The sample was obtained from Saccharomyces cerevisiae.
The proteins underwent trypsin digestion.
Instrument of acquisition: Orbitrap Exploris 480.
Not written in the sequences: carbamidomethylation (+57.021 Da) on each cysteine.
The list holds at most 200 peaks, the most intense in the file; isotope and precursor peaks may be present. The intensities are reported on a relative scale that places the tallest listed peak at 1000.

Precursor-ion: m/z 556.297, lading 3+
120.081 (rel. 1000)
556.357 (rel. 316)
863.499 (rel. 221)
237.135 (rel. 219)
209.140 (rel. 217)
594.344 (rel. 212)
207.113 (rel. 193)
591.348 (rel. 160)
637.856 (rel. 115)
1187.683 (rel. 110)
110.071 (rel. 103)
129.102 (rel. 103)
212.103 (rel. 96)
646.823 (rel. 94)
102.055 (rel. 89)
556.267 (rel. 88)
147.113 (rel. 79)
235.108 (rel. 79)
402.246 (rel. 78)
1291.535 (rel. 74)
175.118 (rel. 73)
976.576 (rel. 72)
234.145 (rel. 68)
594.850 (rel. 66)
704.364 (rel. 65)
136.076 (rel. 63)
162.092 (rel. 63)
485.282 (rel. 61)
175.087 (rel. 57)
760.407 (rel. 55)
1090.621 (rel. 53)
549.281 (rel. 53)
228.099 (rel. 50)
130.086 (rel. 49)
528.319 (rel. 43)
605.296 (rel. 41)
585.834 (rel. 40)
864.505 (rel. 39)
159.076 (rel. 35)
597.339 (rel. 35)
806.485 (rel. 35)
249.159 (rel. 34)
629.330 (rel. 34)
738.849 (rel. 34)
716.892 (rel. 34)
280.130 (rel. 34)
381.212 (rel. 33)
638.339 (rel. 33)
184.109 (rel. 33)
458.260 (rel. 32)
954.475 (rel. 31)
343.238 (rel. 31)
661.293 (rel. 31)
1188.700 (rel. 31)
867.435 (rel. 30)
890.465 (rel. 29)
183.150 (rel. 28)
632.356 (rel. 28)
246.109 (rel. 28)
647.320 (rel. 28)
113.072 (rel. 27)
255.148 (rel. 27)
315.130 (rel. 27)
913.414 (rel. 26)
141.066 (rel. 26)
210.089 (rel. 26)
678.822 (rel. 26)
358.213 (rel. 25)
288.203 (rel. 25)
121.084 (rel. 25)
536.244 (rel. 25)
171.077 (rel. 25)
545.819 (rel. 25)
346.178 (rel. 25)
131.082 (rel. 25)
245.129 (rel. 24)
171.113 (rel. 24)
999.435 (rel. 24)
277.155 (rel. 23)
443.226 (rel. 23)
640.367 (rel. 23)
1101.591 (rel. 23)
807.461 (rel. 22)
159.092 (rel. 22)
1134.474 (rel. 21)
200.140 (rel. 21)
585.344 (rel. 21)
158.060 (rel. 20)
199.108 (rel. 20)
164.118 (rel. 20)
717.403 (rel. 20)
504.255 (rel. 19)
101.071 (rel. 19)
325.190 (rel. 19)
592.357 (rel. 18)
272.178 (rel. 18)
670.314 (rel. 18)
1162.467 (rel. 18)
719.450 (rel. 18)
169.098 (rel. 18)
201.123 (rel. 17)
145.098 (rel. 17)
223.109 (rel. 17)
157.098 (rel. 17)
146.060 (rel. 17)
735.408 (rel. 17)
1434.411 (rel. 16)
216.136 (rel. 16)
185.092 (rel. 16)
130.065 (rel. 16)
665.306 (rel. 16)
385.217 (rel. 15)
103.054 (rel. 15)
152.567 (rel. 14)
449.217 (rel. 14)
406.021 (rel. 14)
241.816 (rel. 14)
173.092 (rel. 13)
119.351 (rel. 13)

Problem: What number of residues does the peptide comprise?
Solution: Number of residues: 16.

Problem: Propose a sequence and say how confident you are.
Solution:
#1 FSGTSPNLGSKPLFSK (confidence 0.99)

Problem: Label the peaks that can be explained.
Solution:
- 120.081: imm. F
- 121.084: imm. F M+1
- 129.102: y1-H2O+
- 130.086: y1-NH3+
- 131.082: internal GT-CO
- 141.066: internal GT-H2O
- 147.113: y1+
- 157.098: internal SP-CO
- 159.076: internal GT
- 171.113: internal LG
- 184.109: internal PN-CO
- 185.092: internal SP
- 207.113: a2+
- 212.103: internal PN
- 216.136: y2-H2O+
- 228.099: internal SGT-H2O
- 234.145: y2+
- 235.108: b2+
- 246.109: internal SGT
- 325.190: internal PNL
- 358.213: internal PLF
- 381.212: y3+
- 545.819: y10++
- 585.344: y11-H2O++
- 585.834: y11-NH3++
- 591.348: y5+
- 594.344: y11++
- 594.850: y11++ M+1
- 597.339: internal PNLGSK
- 637.856: y12++
- 716.892: y14++
- 719.450: y6+
- 760.407: y15++
- 806.485: y7+
- 863.499: y8+
- 864.505: y8+ M+1
- 976.576: y9+
- 1090.621: y10+
- 1187.683: y11+

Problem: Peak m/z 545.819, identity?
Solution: The ion y10++ gives the peak at m/z 545.819; it corresponds to the last 10 residues (NLGSKPLFSK), charge 2+.

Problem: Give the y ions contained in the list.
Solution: y1, y2, y3, y5, y6, y7, y8, y9, y10, y11, y12, y14 and y15.

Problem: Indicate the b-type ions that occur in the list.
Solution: b2.